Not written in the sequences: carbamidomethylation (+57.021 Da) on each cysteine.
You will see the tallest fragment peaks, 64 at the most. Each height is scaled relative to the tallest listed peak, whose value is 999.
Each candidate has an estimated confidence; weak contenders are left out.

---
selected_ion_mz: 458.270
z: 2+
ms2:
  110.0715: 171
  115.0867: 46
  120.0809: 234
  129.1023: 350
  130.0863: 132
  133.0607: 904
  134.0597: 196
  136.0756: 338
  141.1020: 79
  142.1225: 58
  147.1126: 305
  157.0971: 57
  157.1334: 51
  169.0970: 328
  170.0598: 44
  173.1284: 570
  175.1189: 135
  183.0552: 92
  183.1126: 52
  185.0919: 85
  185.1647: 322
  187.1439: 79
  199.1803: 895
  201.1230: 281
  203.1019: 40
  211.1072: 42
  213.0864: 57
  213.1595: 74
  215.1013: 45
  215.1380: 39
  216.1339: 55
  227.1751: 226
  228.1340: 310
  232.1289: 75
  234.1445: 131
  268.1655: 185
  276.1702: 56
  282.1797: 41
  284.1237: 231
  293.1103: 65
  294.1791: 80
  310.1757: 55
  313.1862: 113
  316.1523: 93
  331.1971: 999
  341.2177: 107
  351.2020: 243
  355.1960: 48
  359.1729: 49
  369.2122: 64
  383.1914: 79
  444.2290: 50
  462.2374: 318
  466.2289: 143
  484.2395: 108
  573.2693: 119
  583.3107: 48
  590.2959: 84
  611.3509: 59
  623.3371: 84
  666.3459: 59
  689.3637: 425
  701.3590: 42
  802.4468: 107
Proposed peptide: IIVQMPSK (confidence 99%)
Elemental formula: C41H74N10O11S | Bond coverage: 7 of 7 | Order not fixed by the main ion series: none
Matched peaks: 129.1023 [y1-H2O] | 130.0863 [y1-NH3] | 147.1126 [y1] | 199.1803 [a2] | 216.1339 [y2-H2O] | 227.1751 [b2] | 234.1445 [y2] | 313.1862 [y3-H2O] | 331.1971 [y3] | 341.2177 [int IVQ] | 359.1729 [int VQM] | 444.2290 [y4-H2O] | 462.2374 [y4] | 573.2693 [y5-NH3] | 590.2959 [y5] | 689.3637 [y6] | 802.4468 [y7]

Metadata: Organisms in this study: Spodoptera frugiperda and Trichoplusia ni. The proteins had been digested by trypsin. Charge deconvolution was applied to those fragments whose charge was readable.